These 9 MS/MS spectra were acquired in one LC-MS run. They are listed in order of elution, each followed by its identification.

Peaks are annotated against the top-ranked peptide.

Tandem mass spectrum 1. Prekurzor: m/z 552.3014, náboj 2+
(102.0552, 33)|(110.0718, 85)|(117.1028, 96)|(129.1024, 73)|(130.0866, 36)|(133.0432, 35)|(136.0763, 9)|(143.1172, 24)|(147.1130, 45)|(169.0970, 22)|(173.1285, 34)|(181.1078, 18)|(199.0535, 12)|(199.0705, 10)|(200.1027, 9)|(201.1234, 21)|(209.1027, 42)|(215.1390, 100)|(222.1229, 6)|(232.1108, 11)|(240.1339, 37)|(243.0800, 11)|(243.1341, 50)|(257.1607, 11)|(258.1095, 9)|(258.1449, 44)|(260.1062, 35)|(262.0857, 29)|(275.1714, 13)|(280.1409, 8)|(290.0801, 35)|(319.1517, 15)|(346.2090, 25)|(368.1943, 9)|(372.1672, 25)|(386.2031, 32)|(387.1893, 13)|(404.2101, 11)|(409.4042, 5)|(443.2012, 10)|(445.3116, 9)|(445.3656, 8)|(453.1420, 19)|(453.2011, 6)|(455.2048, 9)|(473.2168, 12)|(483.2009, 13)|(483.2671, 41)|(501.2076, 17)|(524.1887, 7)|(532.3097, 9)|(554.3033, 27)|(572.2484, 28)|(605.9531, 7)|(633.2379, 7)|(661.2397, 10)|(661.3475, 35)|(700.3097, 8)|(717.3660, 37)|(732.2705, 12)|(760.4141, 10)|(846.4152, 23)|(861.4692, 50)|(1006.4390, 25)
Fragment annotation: 147.1130 -> y1 +K, 404.2101 -> y3 +QE, 532.3097 -> y4 +K, 661.3475 -> y5 +E, 760.4141 -> y6 +V, 861.4692 -> y7 +T, 243.1341 -> b2 +LE, 129.1024 -> y1-H2O, 130.0866 -> y1-NH3, 258.1449 -> y2-H2O, 386.2031 -> y3-H2O, 387.1893 -> y3-NH3, 215.1390 -> a2, 102.0552 -> imm(E)
Peptide call: LETVEKQEK - 98%
Probable second peptide in the scan: VC[Carbamidomethyl]EYAHAQK, 2+, precursor 553.26. Ions: 260.1062 -> b2, 275.1714 -> y2, 346.2090 -> y3, 483.2671 -> y4, 554.3033 -> y5, 717.3660 -> y6, 846.4152 -> y7, 1006.4390 -> y8

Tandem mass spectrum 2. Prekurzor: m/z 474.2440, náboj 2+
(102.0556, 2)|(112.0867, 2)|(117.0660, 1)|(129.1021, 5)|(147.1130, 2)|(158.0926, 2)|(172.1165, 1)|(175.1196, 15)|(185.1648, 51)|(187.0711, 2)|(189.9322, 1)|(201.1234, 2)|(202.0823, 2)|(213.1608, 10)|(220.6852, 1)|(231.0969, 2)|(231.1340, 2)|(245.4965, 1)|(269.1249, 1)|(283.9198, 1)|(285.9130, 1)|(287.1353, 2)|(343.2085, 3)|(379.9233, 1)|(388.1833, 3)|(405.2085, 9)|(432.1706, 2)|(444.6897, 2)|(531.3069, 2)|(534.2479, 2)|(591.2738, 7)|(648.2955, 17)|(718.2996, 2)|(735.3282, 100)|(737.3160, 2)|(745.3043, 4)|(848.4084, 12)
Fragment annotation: 175.1196 -> y1 +R, 405.2085 -> y3 +TE, 534.2479 -> y4 +E, 591.2738 -> y5 +G, 648.2955 -> y6 +G, 735.3282 -> y7 +S, 848.4084 -> y8 +L, 213.1608 -> b2 +VL, 158.0926 -> y1-NH3, 287.1353 -> y2-NH3, 388.1833 -> y3-NH3, 718.2996 -> y7-NH3, 185.1648 -> a2, 187.0711 -> GE internal, 201.1234 -> LS internal, 202.0823 -> SGG internal, 231.0969 -> ET internal, 102.0556 -> imm(E), 112.0867 -> imm(R-NH3)
Peptide call: VLSGGETER - 99%

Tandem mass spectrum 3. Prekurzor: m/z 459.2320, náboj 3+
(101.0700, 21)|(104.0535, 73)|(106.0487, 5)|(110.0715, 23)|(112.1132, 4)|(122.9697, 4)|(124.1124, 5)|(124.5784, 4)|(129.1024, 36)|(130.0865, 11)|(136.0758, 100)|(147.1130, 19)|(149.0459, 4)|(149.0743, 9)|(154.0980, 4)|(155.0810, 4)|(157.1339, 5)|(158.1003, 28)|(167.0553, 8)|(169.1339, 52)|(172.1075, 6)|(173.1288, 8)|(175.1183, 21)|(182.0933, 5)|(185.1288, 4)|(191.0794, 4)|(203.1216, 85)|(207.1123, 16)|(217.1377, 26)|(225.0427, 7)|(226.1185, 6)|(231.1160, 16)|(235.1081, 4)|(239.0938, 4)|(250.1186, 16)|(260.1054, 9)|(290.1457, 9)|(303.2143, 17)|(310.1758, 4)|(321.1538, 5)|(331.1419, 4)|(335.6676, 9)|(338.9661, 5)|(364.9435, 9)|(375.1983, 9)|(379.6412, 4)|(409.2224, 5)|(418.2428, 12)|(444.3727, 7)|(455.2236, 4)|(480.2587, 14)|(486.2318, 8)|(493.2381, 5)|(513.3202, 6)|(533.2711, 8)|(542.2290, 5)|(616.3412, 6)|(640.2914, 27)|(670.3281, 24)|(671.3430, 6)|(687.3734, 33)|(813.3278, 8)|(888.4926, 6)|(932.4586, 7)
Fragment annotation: 147.1130 -> y1 +K, 303.2143 -> y2 +R, 418.2428 -> y3 +D, 533.2711 -> y4 +D, 670.3281 -> y5 +H, 335.6676 -> y5^2, 932.4586 -> y7 +YV, 129.1024 -> y1-H2O, 130.0865 -> y1-NH3, 217.1377 -> a2, 331.1419 -> MQA internal, 101.0700 -> imm(Q), 104.0535 -> imm(M), 110.0715 -> imm(H), 136.0758 -> imm(Y)
Peptide call: IMQAYVHDDRK - 99%

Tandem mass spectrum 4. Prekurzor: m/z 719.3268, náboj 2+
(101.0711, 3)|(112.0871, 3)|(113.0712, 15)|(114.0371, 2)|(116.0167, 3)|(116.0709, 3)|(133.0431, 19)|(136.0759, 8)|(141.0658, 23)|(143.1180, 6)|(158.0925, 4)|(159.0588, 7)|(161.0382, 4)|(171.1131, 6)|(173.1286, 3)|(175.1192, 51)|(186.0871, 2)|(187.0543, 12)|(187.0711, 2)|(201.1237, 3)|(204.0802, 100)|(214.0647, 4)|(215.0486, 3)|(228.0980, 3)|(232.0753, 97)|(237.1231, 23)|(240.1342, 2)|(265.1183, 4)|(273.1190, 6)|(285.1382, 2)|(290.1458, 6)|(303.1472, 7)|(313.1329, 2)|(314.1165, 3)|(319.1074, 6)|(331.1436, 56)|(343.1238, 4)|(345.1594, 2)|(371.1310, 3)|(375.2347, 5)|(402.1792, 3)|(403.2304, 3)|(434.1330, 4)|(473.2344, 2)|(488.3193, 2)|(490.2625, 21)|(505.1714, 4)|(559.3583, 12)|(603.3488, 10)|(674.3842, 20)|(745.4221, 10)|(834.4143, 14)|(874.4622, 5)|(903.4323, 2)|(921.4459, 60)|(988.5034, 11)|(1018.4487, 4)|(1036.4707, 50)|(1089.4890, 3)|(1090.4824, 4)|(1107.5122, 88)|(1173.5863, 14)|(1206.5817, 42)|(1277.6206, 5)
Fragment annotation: 175.1192 -> y1 +R, 290.1458 -> y2 +D, 403.2304 -> y3 +L, 490.2625 -> y4 +S, 603.3488 -> y5 +I, 674.3842 -> y6 +A, 834.4143 -> y7 +C[Carbamidomethyl], 921.4459 -> y8 +S, 1036.4707 -> y9 +D, 1107.5122 -> y10 +A, 1206.5817 -> y11 +V, 1277.6206 -> y12 +A, 232.0753 -> b2 +C[Carbamidomethyl]A, 331.1436 -> b3 +V, 402.1792 -> b4 +A, 158.0925 -> y1-NH3, 273.1190 -> y2-NH3, 473.2344 -> y4-NH3, 903.4323 -> y8-H2O, 1090.4824 -> y10-NH3, 214.0647 -> b2-H2O, 313.1329 -> b3-H2O, 133.0431 -> a1, 204.0802 -> a2, 303.1472 -> a3, 143.1180 -> AV-CO internal, 171.1131 -> AV internal, 173.1286 -> IS-CO internal, 187.0711 -> AD internal, 201.1237 -> IS internal, 319.1074 -> SC[Carbamidomethyl]A internal, 345.1594 -> C[Carbamidomethyl]AI internal, 434.1330 -> ADSC[Carbamidomethyl] internal, 112.0871 -> imm(R-NH3)
Peptide call: C[Carbamidomethyl]AVADSC[Carbamidomethyl]AISLDR - 99%

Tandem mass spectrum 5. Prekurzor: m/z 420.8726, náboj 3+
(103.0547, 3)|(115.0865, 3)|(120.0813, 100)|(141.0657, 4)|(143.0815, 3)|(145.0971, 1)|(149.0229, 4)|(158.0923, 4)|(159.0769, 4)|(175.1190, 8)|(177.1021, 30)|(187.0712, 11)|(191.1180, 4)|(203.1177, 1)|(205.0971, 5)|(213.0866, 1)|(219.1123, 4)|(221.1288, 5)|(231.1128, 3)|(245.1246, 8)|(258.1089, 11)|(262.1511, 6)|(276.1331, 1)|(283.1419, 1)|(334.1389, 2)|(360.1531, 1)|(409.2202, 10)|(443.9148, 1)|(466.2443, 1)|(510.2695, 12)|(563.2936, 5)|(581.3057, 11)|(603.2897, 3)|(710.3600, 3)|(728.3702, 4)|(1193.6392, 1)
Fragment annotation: 175.1190 -> y1 +R, 262.1511 -> y2 +S, 409.2202 -> y3 +F, 510.2695 -> y4 +T, 581.3057 -> y5 +A, 728.3702 -> y6 +F, 205.0971 -> b2 +GF, 276.1331 -> b3 +A, 158.0923 -> y1-NH3, 245.1246 -> y2-NH3, 563.2936 -> y5-H2O, 710.3600 -> y6-H2O, 177.1021 -> a2, 115.0865 -> AA-CO internal, 143.0815 -> AA internal, 159.0769 -> AD-CO internal, 187.0712 -> AD internal, 191.1180 -> FA-CO internal, 219.1123 -> FA internal, 258.1089 -> ADA internal, 334.1389 -> FAD internal, 120.0813 -> imm(F)
Peptide call: GFADAAFATFSR - 99%

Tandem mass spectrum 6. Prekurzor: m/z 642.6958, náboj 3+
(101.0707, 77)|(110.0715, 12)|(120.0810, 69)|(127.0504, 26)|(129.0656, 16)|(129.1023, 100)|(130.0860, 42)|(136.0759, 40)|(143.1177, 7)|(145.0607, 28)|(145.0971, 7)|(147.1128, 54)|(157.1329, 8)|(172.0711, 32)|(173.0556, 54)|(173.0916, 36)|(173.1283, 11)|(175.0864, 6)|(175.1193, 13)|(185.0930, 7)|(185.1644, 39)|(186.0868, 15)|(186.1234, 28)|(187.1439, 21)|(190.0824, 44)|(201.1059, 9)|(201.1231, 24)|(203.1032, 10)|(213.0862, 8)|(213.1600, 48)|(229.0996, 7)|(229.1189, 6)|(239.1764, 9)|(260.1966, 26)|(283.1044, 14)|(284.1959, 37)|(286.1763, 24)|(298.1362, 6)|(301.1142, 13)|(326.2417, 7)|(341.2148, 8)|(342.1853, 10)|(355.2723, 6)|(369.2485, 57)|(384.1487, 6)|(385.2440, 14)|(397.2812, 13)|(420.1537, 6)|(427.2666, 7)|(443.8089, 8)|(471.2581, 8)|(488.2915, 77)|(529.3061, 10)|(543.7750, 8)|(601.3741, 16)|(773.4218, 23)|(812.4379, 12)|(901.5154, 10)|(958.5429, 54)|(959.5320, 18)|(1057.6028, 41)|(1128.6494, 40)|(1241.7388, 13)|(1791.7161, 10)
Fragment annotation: 147.1128 -> y1 +K, 260.1966 -> y2 +I, 488.2915 -> y4 +PM, 601.3741 -> y5 +L, 773.4218 -> y7 +GD, 901.5154 -> y8 +K, 958.5429 -> y9 +G, 1057.6028 -> y10 +V, 529.3061 -> y10^2, 1128.6494 -> y11 +A, 1241.7388 -> y12 +L, 173.0556 -> b2 +DG, 301.1142 -> b3 +Q, 129.1023 -> y1-H2O, 130.0860 -> y1-NH3, 471.2581 -> y4-NH3, 283.1044 -> b3-H2O, 384.1487 -> b4-H2O, 145.0607 -> a2, 284.1959 -> ALV internal, 286.1763 -> TAL internal, 326.2417 -> LVL internal, 342.1853 -> LPM internal, 385.2440 -> TALV internal, 397.2812 -> ALVL internal, 101.0707 -> imm(Q)
Peptide call: DGQTALVLAVGKGDLPMIK - 99%

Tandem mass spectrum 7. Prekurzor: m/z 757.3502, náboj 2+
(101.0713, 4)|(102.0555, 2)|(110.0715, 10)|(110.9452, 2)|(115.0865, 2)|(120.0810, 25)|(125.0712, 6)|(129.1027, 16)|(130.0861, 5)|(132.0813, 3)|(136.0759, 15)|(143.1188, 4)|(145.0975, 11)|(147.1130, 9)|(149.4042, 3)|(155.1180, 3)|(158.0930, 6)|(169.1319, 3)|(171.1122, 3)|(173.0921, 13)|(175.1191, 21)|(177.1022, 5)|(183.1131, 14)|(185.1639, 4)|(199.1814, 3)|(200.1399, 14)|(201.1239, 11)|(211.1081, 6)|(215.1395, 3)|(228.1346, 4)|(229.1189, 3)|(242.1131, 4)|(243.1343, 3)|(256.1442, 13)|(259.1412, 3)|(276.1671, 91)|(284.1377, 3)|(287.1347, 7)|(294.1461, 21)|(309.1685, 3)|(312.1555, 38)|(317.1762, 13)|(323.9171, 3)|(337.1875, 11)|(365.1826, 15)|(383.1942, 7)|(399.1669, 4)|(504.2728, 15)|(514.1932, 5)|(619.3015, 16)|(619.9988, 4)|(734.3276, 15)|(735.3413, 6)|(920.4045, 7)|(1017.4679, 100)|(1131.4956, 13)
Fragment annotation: 175.1191 -> y1 +R, 276.1671 -> y2 +T, 504.2728 -> y4 +ID, 619.3015 -> y5 +D, 734.3276 -> y6 +D, 920.4045 -> y7 +W, 1017.4679 -> y8 +P, 1131.4956 -> y9 +N, 211.1081 -> b2 +[Gln->pyro-Glu]-QV, 312.1555 -> b3 +T, 383.1942 -> b4 +A, 158.0930 -> y1-NH3, 259.1412 -> y2-NH3, 294.1461 -> b3-H2O, 365.1826 -> b4-H2O, 183.1131 -> a2, 145.0975 -> TA-CO internal, 173.0921 -> TA internal, 201.1239 -> VT internal, 229.1189 -> DI internal, 256.1442 -> PW-CO internal, 284.1377 -> PW internal, 287.1347 -> TAN internal, 399.1669 -> PWD internal, 514.1932 -> PWDD internal, 101.0713 -> imm(Q)
Peptide call: [Gln->pyro-Glu]-QVTANPWDDIDTR - 99%

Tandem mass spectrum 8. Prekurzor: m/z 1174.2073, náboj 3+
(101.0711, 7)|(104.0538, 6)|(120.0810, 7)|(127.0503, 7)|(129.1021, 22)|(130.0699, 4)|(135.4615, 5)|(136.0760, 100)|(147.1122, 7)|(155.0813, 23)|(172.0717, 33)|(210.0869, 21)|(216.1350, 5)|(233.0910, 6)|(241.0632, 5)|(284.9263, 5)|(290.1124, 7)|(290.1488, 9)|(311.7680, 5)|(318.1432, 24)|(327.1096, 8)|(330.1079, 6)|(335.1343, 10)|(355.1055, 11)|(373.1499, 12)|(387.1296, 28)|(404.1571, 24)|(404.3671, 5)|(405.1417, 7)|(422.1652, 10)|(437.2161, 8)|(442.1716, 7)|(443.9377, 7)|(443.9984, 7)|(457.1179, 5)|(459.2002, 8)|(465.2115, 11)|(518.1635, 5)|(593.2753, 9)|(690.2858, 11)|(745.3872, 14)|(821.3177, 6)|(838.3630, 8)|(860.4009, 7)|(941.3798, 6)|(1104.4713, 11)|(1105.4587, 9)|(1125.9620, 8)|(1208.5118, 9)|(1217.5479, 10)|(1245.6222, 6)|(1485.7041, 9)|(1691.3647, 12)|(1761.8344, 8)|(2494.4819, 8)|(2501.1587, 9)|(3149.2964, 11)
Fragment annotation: 147.1122 -> y1 +K, 745.3872 -> y6, 860.4009 -> y7 +D, 1104.4713 -> y9 +DE, 1217.5479 -> y10 +I, 172.0717 -> b2 +GN, 335.1343 -> b3 +Y, 422.1652 -> b4 +S, 129.1021 -> y1-H2O, 404.1571 -> b4-H2O, 405.1417 -> b4-NH3, 318.1432 -> PGY internal, 373.1499 -> SMPG internal, 465.2115 -> PGYF internal, 101.0711 -> imm(Q), 104.0538 -> imm(M), 120.0810 -> imm(F), 136.0760 -> imm(Y)
Peptide call: GNYSMPGYFQNMEQIGSALSKIDEDNEQQVK - 90%

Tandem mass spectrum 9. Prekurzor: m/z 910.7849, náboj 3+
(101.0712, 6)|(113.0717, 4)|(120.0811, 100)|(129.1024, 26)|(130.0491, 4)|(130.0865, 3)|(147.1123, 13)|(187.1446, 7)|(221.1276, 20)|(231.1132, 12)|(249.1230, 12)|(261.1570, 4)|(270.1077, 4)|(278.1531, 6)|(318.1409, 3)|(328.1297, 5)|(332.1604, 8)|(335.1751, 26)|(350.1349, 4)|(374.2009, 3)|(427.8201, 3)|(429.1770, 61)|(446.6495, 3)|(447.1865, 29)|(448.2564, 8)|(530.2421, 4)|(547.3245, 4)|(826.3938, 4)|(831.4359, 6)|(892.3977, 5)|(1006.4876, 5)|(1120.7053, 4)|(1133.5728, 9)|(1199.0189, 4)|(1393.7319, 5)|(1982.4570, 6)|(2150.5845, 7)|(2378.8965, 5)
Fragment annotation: 147.1123 -> y1 +K, 278.1531 -> y2 +M, 335.1751 -> y3 +G, 448.2564 -> y4 +I, 547.3245 -> y5 +V, 892.3977 -> y8 +DDD, 1133.5728 -> y10 +KL, 1393.7319 -> y12 +LF, 447.1865 -> b4, 129.1024 -> y1-H2O, 130.0865 -> y1-NH3, 328.1297 -> b3-H2O, 429.1770 -> b4-H2O, 318.1409 -> a3, 221.1276 -> FT-CO internal, 231.1132 -> FT-H2O internal, 249.1230 -> FT internal, 261.1570 -> LF internal, 101.0712 -> imm(Q), 120.0811 -> imm(F)
Peptide call: [Gln->pyro-Glu]-QSFTFTIGTEQNLFKLDDDVIGMK - 90%

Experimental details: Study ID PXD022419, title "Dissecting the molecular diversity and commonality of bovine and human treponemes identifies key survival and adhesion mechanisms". Sample conditions: material: cell pellet. Proteins were proteolysed with trypsin. Instrument = Q Exactive.